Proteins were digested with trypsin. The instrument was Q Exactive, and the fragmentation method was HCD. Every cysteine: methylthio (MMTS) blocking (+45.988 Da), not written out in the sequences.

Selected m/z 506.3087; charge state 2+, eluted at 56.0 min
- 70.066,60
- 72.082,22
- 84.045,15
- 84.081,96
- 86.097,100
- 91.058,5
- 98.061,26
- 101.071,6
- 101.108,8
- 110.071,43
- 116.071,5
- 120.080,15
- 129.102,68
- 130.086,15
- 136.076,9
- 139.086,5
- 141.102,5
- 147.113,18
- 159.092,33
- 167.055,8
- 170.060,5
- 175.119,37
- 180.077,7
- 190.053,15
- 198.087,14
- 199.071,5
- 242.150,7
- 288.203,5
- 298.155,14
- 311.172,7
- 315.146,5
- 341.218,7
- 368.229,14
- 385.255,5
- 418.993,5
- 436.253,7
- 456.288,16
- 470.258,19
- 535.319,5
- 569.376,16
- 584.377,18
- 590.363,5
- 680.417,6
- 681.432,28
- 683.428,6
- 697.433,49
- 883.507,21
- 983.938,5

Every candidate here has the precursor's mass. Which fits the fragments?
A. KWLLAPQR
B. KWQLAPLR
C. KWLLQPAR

Option B.

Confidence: 99%
Identified fragments:
immonium P: 70.066
immonium Q-NH3: 84.045
immonium K-NH3: 84.081
immonium L/I: 86.097
immonium Q: 101.071
a(1): 101.108
immonium W: 159.092
y(1): 175.119
internal QL: 242.150
y(2): 288.203
b(2)-NH3: 298.155
internal WQ: 315.146
y(3)-NH3: 368.229
y(3): 385.255
y(4): 456.288
y(5): 569.376
y(6): 697.433
y(7): 883.507